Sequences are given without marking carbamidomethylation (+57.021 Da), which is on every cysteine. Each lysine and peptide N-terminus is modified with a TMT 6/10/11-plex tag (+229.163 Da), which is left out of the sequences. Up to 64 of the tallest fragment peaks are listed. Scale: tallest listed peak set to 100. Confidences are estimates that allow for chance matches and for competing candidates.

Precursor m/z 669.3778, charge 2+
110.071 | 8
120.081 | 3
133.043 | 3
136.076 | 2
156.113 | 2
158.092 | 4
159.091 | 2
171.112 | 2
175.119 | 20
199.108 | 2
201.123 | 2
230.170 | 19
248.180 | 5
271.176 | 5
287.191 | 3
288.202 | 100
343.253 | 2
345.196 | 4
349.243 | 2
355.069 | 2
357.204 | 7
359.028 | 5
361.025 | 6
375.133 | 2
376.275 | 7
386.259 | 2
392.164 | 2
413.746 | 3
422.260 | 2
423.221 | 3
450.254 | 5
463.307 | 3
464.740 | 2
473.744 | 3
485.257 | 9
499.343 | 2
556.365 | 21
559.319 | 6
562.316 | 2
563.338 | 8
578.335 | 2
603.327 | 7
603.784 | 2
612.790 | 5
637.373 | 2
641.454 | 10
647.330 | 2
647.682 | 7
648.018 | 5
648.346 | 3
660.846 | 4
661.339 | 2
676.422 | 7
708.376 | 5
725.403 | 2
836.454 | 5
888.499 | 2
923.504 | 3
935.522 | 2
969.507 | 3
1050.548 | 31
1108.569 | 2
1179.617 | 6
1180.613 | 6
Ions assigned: 175.119 y1, 288.202 y2, 888.499 y7, 287.191 b1, 450.254 b2, 563.338 b3, 676.422 b4, 836.454 b5, 935.522 b6, 1050.548 b7, 158.092 y1-NH3, 271.176 y2-NH3, 422.260 a2, 375.133 int(CVD), 133.043 immonium C(cam), 136.076 immonium Y, 230.170 tag ion
First choice: GYLLCVDLR
ID confidence: 99%
Next best: none
Modified residues: only the fixed ones
Mass error: +2.6 ppm
Explained intensity: 53%
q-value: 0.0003
Neutral mass: 1336.741 Da
Residues the ladder does not order: none

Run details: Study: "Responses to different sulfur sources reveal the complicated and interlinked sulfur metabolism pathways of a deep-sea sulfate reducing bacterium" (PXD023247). In terms of species, the sample is from Oceanidesulfovibrio marinus. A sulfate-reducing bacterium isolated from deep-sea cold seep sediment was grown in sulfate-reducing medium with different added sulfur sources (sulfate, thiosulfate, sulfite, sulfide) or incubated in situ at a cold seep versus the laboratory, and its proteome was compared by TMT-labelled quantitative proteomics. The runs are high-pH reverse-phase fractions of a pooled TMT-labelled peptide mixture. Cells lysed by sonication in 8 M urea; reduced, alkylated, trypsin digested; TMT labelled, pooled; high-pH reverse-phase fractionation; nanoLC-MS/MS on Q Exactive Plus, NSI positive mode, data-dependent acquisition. The sample: run type: fraction series; strain: CS1; material: cells. Proteins were subjected to digestion with trypsin. Spectra were recorded on Q Exactive Plus using HCD fragmentation.